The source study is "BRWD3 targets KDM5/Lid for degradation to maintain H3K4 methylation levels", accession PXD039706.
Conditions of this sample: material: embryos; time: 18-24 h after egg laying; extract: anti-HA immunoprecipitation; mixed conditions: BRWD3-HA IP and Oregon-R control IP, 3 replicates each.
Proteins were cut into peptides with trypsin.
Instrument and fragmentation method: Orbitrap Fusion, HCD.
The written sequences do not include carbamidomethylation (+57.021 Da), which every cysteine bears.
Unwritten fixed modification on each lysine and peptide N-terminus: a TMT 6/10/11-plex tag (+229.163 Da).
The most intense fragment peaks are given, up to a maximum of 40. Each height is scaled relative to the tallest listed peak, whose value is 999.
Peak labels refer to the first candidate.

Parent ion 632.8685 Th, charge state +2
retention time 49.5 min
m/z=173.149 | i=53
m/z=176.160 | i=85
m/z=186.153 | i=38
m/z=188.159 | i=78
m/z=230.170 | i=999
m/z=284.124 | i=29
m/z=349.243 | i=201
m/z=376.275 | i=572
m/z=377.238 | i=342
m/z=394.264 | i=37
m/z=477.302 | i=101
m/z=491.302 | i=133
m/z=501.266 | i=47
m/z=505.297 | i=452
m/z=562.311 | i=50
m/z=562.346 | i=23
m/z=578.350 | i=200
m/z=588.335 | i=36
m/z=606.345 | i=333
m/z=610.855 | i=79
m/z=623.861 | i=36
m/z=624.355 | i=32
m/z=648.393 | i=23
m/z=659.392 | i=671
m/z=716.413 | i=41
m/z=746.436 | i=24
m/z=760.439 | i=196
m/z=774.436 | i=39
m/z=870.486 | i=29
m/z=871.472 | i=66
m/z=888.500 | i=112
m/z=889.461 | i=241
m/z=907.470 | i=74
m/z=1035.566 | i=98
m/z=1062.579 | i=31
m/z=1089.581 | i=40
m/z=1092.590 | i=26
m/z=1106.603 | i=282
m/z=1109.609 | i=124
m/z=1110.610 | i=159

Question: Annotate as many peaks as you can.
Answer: 376.275: y1 | 491.302: y2 | 659.392: y4 | 760.439: y5 | 888.500: y6 | 377.238: b1 | 505.297: b2 | 606.345: b3 | 774.436: b5 | 889.461: b6 | 870.486: y6-H2O | 871.472: y6-NH3 | 588.335: b3-H2O | 349.243: a1 | 477.302: a2 | 578.350: a3 | 746.436: a5 | 623.861: p-H2O++ | 624.355: p-NH3++ | 284.124: internal PAD | 230.170: whole tag

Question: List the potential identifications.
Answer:
1. FQTPADK (99%)

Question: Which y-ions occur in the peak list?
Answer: y1, y2, y4, y5 and y6.